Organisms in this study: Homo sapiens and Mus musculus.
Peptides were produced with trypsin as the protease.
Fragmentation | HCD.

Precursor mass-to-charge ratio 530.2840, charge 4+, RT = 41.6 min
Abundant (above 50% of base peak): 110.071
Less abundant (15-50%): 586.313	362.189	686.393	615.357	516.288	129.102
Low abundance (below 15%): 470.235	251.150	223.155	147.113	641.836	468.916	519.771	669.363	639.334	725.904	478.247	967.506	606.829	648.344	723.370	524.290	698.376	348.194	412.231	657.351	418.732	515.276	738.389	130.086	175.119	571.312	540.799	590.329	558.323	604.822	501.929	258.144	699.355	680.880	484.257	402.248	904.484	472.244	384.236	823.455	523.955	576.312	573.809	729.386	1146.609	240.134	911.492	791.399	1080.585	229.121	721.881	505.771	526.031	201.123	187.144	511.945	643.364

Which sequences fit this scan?
1. RINMAHLCVIGSHAVNGVAR 0.99

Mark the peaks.
imm. H (110.071), y1 (175.119), HL-28 internal (223.155), HL internal (251.150), b4^2+ (258.144), b6^2+ (362.189), b3 (384.236), y4 (402.248), y8^2+ (412.231), b7^2+ (418.732), b8^2+ (470.235), b13^3+ (478.247), y10^2+ (484.257), b14^3+ (501.929), b4 (515.276), y5 (516.288), b9^2+ (519.771), precursor-17^4+ (526.031), y11^2+ (540.799), b10^2+ (576.312), b5 (586.313), y12^2+ (590.329), b11^2+ (604.822), y6 (615.357), b12-18^2+ (639.334), y13^2+ (641.836), b12^2+ (648.344), y7-17 (669.363), y7 (686.393), y14^2+ (698.376), b6 (723.370), y8 (823.455), y10 (967.506), y11 (1080.585)

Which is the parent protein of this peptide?
Glycogen phosphorylase, brain form (PYGB, P11216, Homo sapiens), residues 439 to 458 (shared; other genes: 1).

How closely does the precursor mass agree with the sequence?
Referenced to the computed m/z of 530.2847, the error is -1.4 ppm.

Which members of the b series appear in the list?
b3, b4, b5, b6, b7, b8, b9, b10, b11, b12, b13 and b14.

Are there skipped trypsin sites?
Missed cleavages: 1; C-terminal to R1.